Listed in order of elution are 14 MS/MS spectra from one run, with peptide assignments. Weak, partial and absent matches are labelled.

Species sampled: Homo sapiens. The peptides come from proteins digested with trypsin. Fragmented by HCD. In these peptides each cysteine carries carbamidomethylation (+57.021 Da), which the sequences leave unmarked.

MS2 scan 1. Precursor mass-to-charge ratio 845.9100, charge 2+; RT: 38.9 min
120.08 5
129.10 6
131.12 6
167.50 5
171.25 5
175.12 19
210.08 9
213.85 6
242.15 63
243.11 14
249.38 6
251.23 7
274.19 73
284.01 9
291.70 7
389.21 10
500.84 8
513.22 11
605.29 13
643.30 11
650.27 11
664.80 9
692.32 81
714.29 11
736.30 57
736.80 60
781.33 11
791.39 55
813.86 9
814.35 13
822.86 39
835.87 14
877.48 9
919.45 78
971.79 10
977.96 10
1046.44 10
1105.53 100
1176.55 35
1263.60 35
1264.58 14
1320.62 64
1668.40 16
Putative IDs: {"GALQGSAWQVSSEDVR isolated at M+1": "75%", "GALQ(deam)GSAWQVSSEDVR": "15%"}
Precursor neutral mass: 1689.805 Da (M+1 peak)
Annotated peaks (first sequence):
1105.53 → y(9)
692.32 → y(6)
919.45 → y(8)
274.19 → y(2)
1320.62 → y(12)
242.15 → b(3)
791.39 → y(7)
1263.60 → y(11)
175.12 → y(1)
605.29 → y(5)
389.21 → y(3)

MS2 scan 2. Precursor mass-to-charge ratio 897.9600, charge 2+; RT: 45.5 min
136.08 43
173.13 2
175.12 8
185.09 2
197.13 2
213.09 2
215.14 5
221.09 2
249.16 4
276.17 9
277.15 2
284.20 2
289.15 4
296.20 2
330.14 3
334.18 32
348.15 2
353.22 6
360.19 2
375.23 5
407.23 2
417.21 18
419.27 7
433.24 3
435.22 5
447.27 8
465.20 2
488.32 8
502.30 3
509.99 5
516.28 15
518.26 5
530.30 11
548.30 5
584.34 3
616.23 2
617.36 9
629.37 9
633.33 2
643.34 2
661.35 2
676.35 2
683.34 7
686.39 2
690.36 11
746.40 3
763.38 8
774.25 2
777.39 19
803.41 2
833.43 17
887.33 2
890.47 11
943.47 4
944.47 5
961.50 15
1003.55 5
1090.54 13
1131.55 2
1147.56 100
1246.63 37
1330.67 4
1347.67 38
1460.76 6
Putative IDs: {"LGYLTVGEQSEELVTR isolated at M+1": "90%"}
Calculated mass: 1792.9207 Da
Bonds covered: 13 of 15
Precursor neutral mass: 1793.905 Da (M+1 peak)
Annotated peaks:
1147.56 → y(10)
136.08 → Y immonium
1347.67 → y(12)
1246.63 → y(11)
334.18 → b(3)
833.43 → b(8)
961.50 → b(9)
1090.54 → y(9)
530.30 → b(5)-H2O
276.17 → y(2)
629.37 → b(6)-H2O
617.36 → y(5)
488.32 → y(4)
175.12 → y(1)
1460.76 → y(13)
548.30 → b(5)
215.14 → internal LT
375.23 → y(3)
944.47 → b(9)-NH3
435.22 → internal GYLT
249.16 → internal YL-CO
746.40 → y(6)
221.09 → internal GY
803.41 → y(14)-H2O++
686.39 → b(7)-H2O
277.15 → internal YL
197.13 → internal LT-H2O

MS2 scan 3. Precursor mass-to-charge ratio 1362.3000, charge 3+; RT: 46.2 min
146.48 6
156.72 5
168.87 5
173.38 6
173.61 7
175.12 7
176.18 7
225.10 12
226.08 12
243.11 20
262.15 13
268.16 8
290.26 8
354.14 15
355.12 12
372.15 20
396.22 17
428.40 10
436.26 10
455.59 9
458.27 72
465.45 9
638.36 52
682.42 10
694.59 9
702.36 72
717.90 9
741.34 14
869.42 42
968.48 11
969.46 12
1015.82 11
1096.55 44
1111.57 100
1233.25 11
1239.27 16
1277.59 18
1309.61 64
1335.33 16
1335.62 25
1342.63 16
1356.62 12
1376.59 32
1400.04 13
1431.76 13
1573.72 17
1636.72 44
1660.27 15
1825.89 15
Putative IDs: {"QNEPGLQTEDVQKPPLQMDNSVFLDDDSNQPM(ox)PVSR": "90%"}
Calculated mass: 4083.8790 Da
Bonds covered: 7 of 35
Precursor neutral mass: 4083.878 Da
Annotated peaks:
458.27 → y(4)
702.36 → y(6)
638.36 → y(6)-CH4SO
1636.72 → y(14)
372.15 → b(3)
243.11 → b(2)
396.22 → internal PGLQ
354.14 → b(3)-H2O
262.15 → y(2)
225.10 → b(2)-H2O
355.12 → b(3)-NH3
226.08 → b(2)-NH3
1356.62 → p-NH3+++
268.16 → internal PGL
175.12 → y(1)

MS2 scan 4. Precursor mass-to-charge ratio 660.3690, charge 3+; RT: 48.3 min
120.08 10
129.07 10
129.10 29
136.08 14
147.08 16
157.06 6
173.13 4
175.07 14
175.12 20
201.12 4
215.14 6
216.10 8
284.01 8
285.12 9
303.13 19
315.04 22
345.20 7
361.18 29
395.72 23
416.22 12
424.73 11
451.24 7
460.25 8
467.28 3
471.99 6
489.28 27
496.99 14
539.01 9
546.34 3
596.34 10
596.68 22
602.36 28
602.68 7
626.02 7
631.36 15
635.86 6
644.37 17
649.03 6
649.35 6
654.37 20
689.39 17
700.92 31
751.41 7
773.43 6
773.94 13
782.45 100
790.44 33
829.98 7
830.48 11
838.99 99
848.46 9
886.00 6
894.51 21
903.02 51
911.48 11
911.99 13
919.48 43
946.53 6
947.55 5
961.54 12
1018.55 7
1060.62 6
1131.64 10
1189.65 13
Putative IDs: {"SSQLYLRLVETSLKGER": "99%"}
Calculated mass: 1978.0847 Da
Bonds covered: 15 of 16
Precursor neutral mass: 1978.085 Da
Annotated peaks:
782.45 → y(13)++
838.99 → y(14)++
903.02 → y(15)++
919.48 → y(8)
790.44 → y(7)
700.92 → y(12)++
361.18 → y(3)
602.36 → y(5)
489.28 → y(4)
395.72 → y(7)++
894.51 → y(15)-NH3++
175.12 → y(1)
654.37 → p-H2O+++
303.13 → b(3)
644.37 → y(11)++
689.39 → y(6)
147.08 → a(2)
631.36 → y(16)+++
175.07 → b(2)
136.08 → Y immonium
1189.65 → b(10)
961.54 → b(8)
416.22 → b(4)
830.48 → y(14)-NH3++
424.73 → b(7)++
1131.64 → y(10)
285.12 → b(3)-H2O
848.46 → b(7)
216.10 → internal SQ
460.25 → y(8)++
1018.55 → y(9)
829.98 → y(14)-H2O++
345.20 → y(6)++
451.24 → y(8)-H2O++
1060.62 → b(9)
773.43 → y(13)-H2O++
635.86 → y(11)-NH3++
157.06 → b(2)-H2O
946.53 → y(16)++
173.13 → internal SL-CO
201.12 → internal SL
546.34 → internal LYLR

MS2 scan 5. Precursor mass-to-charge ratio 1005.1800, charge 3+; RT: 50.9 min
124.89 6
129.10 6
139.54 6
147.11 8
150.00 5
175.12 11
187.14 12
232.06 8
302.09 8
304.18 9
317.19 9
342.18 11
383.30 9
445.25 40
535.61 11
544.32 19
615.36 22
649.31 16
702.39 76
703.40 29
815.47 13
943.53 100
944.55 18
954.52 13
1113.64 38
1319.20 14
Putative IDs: {"VQNTSLEAIVQN(deam)ASSDNQGIQLSAVQAAR": "20%", "VQNTSLEAIVQ(deam)NASSDNQGIQLSAVQAAR": "20%", "VQNTSLEAIVQNASSDN(deam)QGIQLSAVQAAR": "15%", "VQNTSLEAIVQNASSDNQ(deam)GIQLSAVQAAR": "15%", "something else": "30%"}
Precursor neutral mass: 3012.518 Da
Annotated peaks (first sequence):
943.53 → y(9)
702.39 → y(7)
445.25 → y(4)
1113.64 → y(11)
615.36 → y(6)
544.32 → y(5)
815.47 → y(8)
342.18 → b(3)
175.12 → y(1)
317.19 → y(3)

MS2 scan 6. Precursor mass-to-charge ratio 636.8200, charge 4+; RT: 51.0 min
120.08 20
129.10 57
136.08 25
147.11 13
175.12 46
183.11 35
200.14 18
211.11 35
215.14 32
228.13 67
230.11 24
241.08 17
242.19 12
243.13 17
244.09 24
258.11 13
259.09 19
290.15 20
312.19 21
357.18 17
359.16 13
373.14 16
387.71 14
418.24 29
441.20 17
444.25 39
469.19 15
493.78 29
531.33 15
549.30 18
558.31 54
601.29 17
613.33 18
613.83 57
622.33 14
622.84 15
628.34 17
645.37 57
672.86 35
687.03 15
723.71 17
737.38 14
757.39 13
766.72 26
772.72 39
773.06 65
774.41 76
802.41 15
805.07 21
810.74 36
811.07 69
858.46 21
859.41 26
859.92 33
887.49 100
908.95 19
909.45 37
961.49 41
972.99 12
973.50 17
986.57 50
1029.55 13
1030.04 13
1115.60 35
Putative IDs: {"LNEELKVDEETQEVLENLKDR isolated at M+1": "90%"}
Calculated mass: 2542.2762 Da
Bonds covered: 19 of 20
Precursor neutral mass: 2543.251 Da (M+1 peak)
Annotated peaks:
887.49 → y(7)
774.41 → y(6)
811.07 → y(20)+++ 13C
228.13 → b(2)
773.06 → y(19)+++ 13C
613.83 → y(10)-NH3++
645.37 → y(5)
558.31 → y(9)++
986.57 → y(8)
175.12 → y(1)
444.25 → y(7)++
772.72 → y(19)+++
909.45 → y(15)++ 13C
810.74 → y(20)+++
211.11 → b(2)-NH3
1115.60 → y(9)
672.86 → y(11)++
859.92 → y(14)++ 13C
215.14 → internal EL-CO
493.78 → y(8)++
418.24 → y(3)
859.41 → y(14)++
230.11 → internal TQ
244.09 → internal NE
290.15 → y(2)
908.95 → y(15)++
259.09 → internal EE
200.14 → a(2)
613.33 → y(10)-H2O++
549.30 → y(9)-H2O++
241.08 → internal EE-H2O
628.34 → y(5)-NH3
357.18 → b(3)
243.13 → internal EL
973.50 → y(16)++ 13C
373.14 → internal NEE
622.84 → y(10)++ 13C
469.19 → b(4)-NH3
531.33 → y(4)
387.71 → y(6)++
737.38 → y(12)++
622.33 → y(10)++
359.16 → internal ETQ
757.39 → y(6)-NH3
258.11 → internal QE
1029.55 → y(17)++
242.19 → internal LK
972.99 → y(16)++

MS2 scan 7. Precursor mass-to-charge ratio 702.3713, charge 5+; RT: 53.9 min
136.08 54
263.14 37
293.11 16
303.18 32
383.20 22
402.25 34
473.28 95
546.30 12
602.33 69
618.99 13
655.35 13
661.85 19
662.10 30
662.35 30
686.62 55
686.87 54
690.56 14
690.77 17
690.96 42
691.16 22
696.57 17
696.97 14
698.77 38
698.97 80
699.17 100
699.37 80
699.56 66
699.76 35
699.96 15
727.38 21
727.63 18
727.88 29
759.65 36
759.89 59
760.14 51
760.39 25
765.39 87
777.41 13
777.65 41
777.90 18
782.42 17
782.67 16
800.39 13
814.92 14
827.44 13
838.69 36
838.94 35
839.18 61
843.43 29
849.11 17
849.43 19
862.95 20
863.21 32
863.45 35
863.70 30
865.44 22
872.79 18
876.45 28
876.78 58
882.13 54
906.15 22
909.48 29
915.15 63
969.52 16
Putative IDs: {"RPEGGGGSARPRYSLLAEIGRGSYGVVYEAVAGR": "90%"}
Calculated mass: 3506.8131 Da
Bonds covered: 10 of 33
Precursor neutral mass: 3506.820 Da
Annotated peaks:
699.17 → p-NH3^5 13C
473.28 → y(5)
765.39 → y(7)
699.37 → p-NH3^5 13C2
698.97 → p-NH3^5
602.33 → y(6)
699.56 → p-NH3^5 13C3
915.15 → b(27)+++
136.08 → Y immonium
882.13 → b(26)+++
698.77 → p-H2O^5
402.25 → y(4)
303.18 → y(3)
383.20 → b(3)
849.11 → b(25)+++
969.52 → b(28)+++
618.99 → b(18)+++
827.44 → y(16)++
777.41 → y(22)+++

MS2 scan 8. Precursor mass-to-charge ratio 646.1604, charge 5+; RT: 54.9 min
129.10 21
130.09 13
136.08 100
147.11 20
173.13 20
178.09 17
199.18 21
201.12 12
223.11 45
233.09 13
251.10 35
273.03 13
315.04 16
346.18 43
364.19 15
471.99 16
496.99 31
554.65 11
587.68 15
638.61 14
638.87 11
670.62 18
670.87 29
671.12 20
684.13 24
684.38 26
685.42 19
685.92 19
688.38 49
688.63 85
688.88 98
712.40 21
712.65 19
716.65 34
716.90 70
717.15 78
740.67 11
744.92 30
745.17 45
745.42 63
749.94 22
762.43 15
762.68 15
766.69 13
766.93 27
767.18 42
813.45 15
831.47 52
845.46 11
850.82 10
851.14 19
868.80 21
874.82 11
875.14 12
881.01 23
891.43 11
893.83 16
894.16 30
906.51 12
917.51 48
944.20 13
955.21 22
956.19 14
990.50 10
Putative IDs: {"YSLLAEIGRGSYGVVYEAVAGRSGARVAVKK": "90%"}
Calculated mass: 3225.7622 Da
Bonds covered: 10 of 30
Precursor neutral mass: 3225.766 Da
Annotated peaks:
136.08 → Y immonium
831.47 → y(16)++
917.51 → y(27)+++
223.11 → a(2)
346.18 → b(3)-H2O
251.10 → b(2)
894.16 → y(26)+++ 13C
881.01 → y(17)++
955.21 → y(28)+++
749.94 → y(15)++
129.10 → y(1)-H2O
147.11 → y(1)
685.92 → y(14)++ 13C
685.42 → y(14)++
893.83 → y(26)+++
587.68 → y(17)+++
364.19 → b(3)
130.09 → y(1)-NH3
233.09 → b(2)-H2O
554.65 → y(16)+++
850.82 → y(25)+++

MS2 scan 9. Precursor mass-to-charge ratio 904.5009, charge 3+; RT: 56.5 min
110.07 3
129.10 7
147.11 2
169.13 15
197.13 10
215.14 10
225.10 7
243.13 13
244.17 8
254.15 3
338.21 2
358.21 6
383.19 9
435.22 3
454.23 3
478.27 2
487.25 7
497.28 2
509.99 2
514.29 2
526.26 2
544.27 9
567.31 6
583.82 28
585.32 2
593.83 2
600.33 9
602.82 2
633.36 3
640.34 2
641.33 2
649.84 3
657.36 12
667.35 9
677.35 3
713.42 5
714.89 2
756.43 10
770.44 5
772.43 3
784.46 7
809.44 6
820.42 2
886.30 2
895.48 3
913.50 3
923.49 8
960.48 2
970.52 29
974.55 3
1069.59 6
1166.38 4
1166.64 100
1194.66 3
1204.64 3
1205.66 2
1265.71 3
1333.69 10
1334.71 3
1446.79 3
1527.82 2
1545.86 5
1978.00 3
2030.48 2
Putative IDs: {"ELLGTYIKQGTEIVPVGEALLENPK": "99%"}
Calculated mass: 2710.4793 Da
Bonds covered: 17 of 24
Precursor neutral mass: 2710.481 Da
Annotated peaks:
1166.64 → y(11)
970.52 → y(9)
583.82 → y(11)++
169.13 → internal VP-CO
243.13 → b(2)
197.13 → internal VP
215.14 → a(2)
1333.69 → b(12)
667.35 → b(12)++
600.33 → y(5)
383.19 → internal PVGE
244.17 → y(2)
487.25 → y(4)
129.10 → y(1)-H2O
784.46 → y(7)
1069.59 → y(10)
567.31 → internal PVGEAL
358.21 → y(3)
1545.86 → b(14)
713.42 → y(6)
254.15 → internal PVG
633.36 → y(12)++
772.43 → b(7)-H2O
895.48 → y(8)-H2O
454.23 → internal LENP
677.35 → b(6)
913.50 → y(8)
1265.71 → y(12)
1204.64 → b(11)
1446.79 → b(13)
1527.82 → b(14)-H2O
593.83 → b(11)-H2O++
147.11 → y(1)
338.21 → b(3)-H2O
602.82 → b(11)++
714.89 → b(13)-H2O++
514.29 → b(5)

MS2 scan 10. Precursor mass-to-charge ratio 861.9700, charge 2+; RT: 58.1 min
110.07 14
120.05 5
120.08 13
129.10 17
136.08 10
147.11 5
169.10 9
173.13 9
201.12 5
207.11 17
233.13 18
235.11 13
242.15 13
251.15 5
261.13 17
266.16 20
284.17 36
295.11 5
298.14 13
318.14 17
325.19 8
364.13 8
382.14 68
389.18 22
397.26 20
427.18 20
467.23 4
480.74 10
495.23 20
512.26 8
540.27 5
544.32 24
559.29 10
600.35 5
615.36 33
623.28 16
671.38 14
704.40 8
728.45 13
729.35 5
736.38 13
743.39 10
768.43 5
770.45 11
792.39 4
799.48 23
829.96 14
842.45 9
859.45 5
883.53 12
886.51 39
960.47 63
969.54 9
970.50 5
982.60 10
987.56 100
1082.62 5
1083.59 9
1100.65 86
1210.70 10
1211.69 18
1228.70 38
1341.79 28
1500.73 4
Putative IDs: {"SFM(ox)LQLTSAIAFLHK": "99%"}
Calculated mass: 1721.9175 Da
Bonds covered: 13 of 14
Precursor neutral mass: 1721.925 Da
Annotated peaks:
987.56 → y(9)
1100.65 → y(10)
382.14 → b(3)
886.51 → y(8)
1228.70 → y(11)
284.17 → y(2)
615.36 → y(5)
1341.79 → y(12)
544.32 → y(4)
799.48 → y(7)
389.18 → internal M(ox)LQ
397.26 → y(3)
266.16 → y(2)-H2O
495.23 → b(4)
233.13 → internal M(ox)L-CO
129.10 → y(1)-H2O
207.11 → a(2)
318.14 → b(3)-CH4SO
261.13 → internal M(ox)L
623.28 → b(5)
110.07 → H immonium
829.96 → p-CH4SO++
242.15 → internal LQ
728.45 → y(6)
120.08 → F immonium
235.11 → b(2)
736.38 → b(6)
559.29 → b(5)-CH4SO
1210.70 → y(11)-H2O
969.54 → y(9)-H2O
364.13 → b(3)-H2O
147.11 → y(1)
251.15 → internal LH
295.11 → internal FM(ox)
467.23 → a(4)

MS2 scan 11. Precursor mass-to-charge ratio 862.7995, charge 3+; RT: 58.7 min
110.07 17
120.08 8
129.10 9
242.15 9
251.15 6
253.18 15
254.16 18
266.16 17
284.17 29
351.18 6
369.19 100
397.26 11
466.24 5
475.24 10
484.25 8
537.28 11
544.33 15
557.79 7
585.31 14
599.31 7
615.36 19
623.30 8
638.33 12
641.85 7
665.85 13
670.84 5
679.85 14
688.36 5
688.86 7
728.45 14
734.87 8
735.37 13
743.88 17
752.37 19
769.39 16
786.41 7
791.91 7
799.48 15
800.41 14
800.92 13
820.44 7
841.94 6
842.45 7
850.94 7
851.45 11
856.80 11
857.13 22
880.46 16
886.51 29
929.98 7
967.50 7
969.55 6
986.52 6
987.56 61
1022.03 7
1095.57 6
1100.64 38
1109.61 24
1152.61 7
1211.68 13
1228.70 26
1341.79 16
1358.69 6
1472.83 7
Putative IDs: {"RPDPATNKSFMLQLTSAIAFLHK": "99%"}
Calculated mass: 2585.3788 Da
Bonds covered: 20 of 22
Precursor neutral mass: 2585.377 Da
Annotated peaks:
369.19 → b(3)
987.56 → y(9)
1100.64 → y(10)
284.17 → y(2)
886.51 → y(8)
1228.70 → y(11)
1109.61 → y(20)++
857.13 → p-NH3+++
615.36 → y(5)
752.37 → b(7)
254.16 → b(2)
110.07 → H immonium
743.88 → b(13)++
266.16 → y(2)-H2O
880.46 → b(8)
1341.79 → y(12)
799.48 → y(7)
544.33 → y(4)
679.85 → b(12)++
728.45 → y(6)
735.37 → b(13)-NH3++
1211.68 → y(11)-NH3
638.33 → b(6)
537.28 → b(5)
851.45 → b(15)++ 13C
856.80 → p-H2O+++
397.26 → y(3)
475.24 → b(9)-H2O++
242.15 → internal LQ
129.10 → y(1)-H2O
734.87 → b(13)-H2O++
623.30 → b(11)++
120.08 → F immonium
484.25 → b(9)++
1022.03 → b(19)++
1472.83 → y(13)
557.79 → b(10)++
791.91 → b(14)-NH3++
850.94 → b(15)++
967.50 → b(9)
842.45 → b(15)-H2O++ 13C
929.98 → b(17)++
251.15 → internal LH
1358.69 → b(12)
841.94 → b(15)-H2O++
969.55 → y(9)-H2O
351.18 → b(3)-H2O
986.52 → b(18)++
1095.57 → b(20)++
670.84 → b(12)-H2O++
466.24 → b(4)

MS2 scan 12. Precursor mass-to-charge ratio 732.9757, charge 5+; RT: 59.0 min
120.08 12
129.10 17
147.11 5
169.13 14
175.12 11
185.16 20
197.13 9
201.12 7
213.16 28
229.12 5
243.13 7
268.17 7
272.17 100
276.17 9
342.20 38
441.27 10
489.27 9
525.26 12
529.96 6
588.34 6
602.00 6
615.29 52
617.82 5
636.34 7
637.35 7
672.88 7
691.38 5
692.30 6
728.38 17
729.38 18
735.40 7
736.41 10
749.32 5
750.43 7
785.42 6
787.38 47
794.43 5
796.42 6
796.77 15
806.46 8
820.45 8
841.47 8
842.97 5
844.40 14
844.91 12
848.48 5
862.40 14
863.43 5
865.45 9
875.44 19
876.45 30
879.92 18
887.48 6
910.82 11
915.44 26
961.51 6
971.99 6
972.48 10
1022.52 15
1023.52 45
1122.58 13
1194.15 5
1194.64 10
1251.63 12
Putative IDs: {"RTSMSEGIKQLLKDMLAANPQDRPDAFELETR": "90%"}
Calculated mass: 3659.8400 Da
Bonds covered: 13 of 31
Precursor neutral mass: 3659.842 Da
Annotated peaks:
787.38 → y(13)++
915.44 → y(16)++
729.38 → p-H2O^5
879.92 → y(15)++
862.40 → b(8)
844.40 → y(14)++
525.26 → y(13)+++
120.08 → F immonium
175.12 → y(1)
972.48 → b(9)-H2O
865.45 → y(7)
276.17 → y(2)
672.88 → b(12)++
971.99 → y(17)++
692.30 → b(6)
529.96 → b(14)+++
785.42 → b(14)-H2O++
794.43 → b(14)++
749.32 → b(7)

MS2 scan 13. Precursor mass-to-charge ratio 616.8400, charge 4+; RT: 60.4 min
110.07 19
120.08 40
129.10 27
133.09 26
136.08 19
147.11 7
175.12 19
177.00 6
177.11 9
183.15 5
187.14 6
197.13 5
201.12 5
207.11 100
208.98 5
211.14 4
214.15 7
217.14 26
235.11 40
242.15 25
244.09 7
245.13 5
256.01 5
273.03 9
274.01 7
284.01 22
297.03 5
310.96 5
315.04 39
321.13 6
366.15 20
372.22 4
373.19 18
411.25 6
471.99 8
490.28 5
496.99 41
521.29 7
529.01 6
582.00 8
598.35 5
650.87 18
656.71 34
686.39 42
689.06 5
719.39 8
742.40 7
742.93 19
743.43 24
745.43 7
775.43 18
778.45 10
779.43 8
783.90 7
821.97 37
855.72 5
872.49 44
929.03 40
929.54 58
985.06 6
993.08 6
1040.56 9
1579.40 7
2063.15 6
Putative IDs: {"SFMLQLTSAIAFLHKNHIVHR isolated at M+1": "85%", "SFMLQ(deam)LTSAIAFLHKNHIVHR": "5%"}
Calculated mass: 2462.3369 Da
Bonds covered: 13 of 20
Precursor neutral mass: 2463.331 Da (M+1 peak)
Annotated peaks (first sequence):
207.11 → a(2)
929.54 → y(16)++ 13C
872.49 → y(15)++
686.39 → y(11)++
120.08 → F immonium
235.11 → b(2)
929.03 → y(16)++
821.97 → y(14)++
217.14 → internal ML-CO
242.15 → internal LQ
743.43 → y(12)++ 13C
366.15 → b(3)
110.07 → H immonium
175.12 → y(1)
742.93 → y(12)++
373.19 → internal MLQ
650.87 → y(10)++
775.43 → y(6)
778.45 → y(13)++
582.00 → y(15)+++
214.15 → internal LQ-CO
411.25 → y(3)
993.08 → y(17)++
245.13 → internal ML

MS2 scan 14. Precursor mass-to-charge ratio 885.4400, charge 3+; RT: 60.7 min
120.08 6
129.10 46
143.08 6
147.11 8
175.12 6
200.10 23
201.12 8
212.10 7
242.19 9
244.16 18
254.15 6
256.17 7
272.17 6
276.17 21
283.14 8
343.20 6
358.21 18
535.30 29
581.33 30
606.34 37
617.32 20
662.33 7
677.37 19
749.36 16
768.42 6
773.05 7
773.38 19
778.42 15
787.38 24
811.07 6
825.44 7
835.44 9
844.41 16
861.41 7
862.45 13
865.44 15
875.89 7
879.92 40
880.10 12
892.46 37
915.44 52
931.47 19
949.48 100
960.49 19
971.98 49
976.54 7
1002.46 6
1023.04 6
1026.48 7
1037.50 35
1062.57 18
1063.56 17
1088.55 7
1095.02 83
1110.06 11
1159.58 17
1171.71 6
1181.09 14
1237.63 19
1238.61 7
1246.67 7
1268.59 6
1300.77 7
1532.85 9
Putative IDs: {"(pyro)-QLLKDMLAANPQDRPDAFELETR": "90%"}
Calculated mass: 2653.3170 Da
Bonds covered: 12 of 22
Precursor neutral mass: 2653.298 Da
Annotated peaks:
1095.02 → y(19)++
915.44 → y(16)++
971.98 → y(17)++
879.92 → y(15)++
1037.50 → y(18)++
581.33 → b(5)
787.38 → y(13)++
276.17 → y(2)
617.32 → y(10)++
773.38 → y(20)+++ 13C
1063.56 → b(10)-H2O
844.41 → y(14)++
865.44 → y(7)
1181.09 → b(21)-H2O++
283.14 → internal ANP
256.17 → internal LAA
773.05 → y(20)+++
825.44 → b(7)
175.12 → y(1)
120.08 → F immonium